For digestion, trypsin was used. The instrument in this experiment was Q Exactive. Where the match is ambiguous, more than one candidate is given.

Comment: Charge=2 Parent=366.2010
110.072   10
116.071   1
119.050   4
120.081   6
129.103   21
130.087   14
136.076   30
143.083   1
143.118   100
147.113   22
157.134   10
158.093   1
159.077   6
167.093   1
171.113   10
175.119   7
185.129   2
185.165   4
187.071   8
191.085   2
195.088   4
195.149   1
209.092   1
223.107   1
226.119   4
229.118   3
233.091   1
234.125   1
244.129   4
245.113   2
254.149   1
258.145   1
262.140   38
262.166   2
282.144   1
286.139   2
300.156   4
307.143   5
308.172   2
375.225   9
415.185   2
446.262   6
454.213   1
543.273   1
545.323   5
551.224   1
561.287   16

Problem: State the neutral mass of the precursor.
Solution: Evaluating 2 × (m/z − 1.00728) gives 730.387 Da.

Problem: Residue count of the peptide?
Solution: The peptide has 7 residues.

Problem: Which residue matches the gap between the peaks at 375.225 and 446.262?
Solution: The distance between the peaks is 71.037, which fits the residue mass of alanine (A), 71.037.

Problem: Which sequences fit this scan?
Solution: GIDAIDK
Probability correct: 99%

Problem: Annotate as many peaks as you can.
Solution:
ion	m/z
y1	147.113
y2	262.140
y3	375.225
y4	446.262
y5	561.287
b2	171.113
b3	286.139
y1-H2O	129.103
y1-NH3	130.087
y2-H2O	244.129
y2-NH3	245.113
y5-H2O	543.273
a2	143.118
a3	258.145
int(AI-CO)	157.134
int(DA-CO)	159.077
int(AI)	185.129
int(DA)	187.071
int(ID)	229.118
int(IDA)	300.156
int(DAID)	415.185